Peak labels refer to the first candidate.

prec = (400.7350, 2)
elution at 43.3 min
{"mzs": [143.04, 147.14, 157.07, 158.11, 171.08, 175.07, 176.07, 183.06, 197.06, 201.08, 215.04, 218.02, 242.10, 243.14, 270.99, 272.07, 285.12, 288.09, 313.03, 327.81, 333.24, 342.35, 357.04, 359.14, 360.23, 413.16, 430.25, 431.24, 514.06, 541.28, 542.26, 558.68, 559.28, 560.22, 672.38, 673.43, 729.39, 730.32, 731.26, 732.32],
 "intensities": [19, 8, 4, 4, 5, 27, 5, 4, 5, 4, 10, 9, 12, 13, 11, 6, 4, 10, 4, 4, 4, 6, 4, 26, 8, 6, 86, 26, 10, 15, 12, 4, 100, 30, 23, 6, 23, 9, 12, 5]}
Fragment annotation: 175.07: y(1), 288.09: y(2), 359.14: y(3), 430.25: y(4), 559.28: y(5), 672.38: y(6), 729.39: y(7), 242.10: b(3), 157.07: y(1)-H2O, 158.11: y(1)-NH3, 413.16: y(4)-NH3, 541.28: y(5)-H2O, 360.23: y(3) M+1, 431.24: y(4) M+1, 560.22: y(5) M+1, 673.43: y(6) M+1, 730.32: y(7) M+1
Proposed peptide: AGLEAALR 0.99
PTMs: none | Mass error: +0.3 ppm | Bond coverage: 7 of 7 | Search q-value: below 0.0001 | Measured neutral mass: 799.455 Da | Order taken from the database: none

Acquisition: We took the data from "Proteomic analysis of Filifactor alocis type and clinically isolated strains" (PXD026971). The origin of the sample is Filifactor alocis. The sample: material: cells; medium: fastidious anaerobe agar; time: 3 days; extract: tryptic digest (PreOmics iST). Protease used: trypsin. Instrument and fragmentation method: Orbitrap Fusion, HCD. MS2 resolution: low (0.5 m/z tolerance).